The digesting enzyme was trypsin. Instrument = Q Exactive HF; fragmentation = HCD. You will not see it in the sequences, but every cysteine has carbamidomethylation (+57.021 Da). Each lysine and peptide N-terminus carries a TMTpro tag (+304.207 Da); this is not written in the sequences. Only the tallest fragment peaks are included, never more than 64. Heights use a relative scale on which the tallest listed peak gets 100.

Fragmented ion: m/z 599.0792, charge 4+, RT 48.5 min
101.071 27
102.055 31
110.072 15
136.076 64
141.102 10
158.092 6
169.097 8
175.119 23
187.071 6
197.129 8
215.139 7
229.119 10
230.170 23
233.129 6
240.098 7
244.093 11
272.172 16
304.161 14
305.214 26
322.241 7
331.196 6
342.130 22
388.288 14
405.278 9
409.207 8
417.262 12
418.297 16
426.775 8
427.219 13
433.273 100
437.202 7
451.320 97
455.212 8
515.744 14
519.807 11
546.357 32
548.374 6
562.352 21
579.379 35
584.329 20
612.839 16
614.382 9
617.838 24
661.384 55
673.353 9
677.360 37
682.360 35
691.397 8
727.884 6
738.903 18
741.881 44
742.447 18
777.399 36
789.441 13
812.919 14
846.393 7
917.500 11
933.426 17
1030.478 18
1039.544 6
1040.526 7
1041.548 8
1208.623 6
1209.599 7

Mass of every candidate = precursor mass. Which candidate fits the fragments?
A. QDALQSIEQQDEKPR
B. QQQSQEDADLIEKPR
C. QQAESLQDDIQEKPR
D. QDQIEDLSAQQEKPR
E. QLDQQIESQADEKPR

E fits best. In terms of matched b and y ions, the counts are 4 for A, 4 for B, 4 for C, 5 for D and 11 for E.

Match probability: 0.99
Interpreted peaks: {"175.12": "y1 +R", "272.17": "y2 +P", "417.26": "y4 2+ +EK", "617.84": "y8 2+", "682.36": "y9 2+ +E", "738.90": "y10 2+ +I", "433.27": "b1 +Q", "546.36": "b2 +L", "661.38": "b3 +D", "789.44": "b4 +Q", "917.50": "b5 +Q", "158.09": "y1-NH3", "673.35": "y9-H2O 2+", "405.28": "a1", "101.07": "imm(Q)", "102.06": "imm(E)", "305.21": "tag ion"}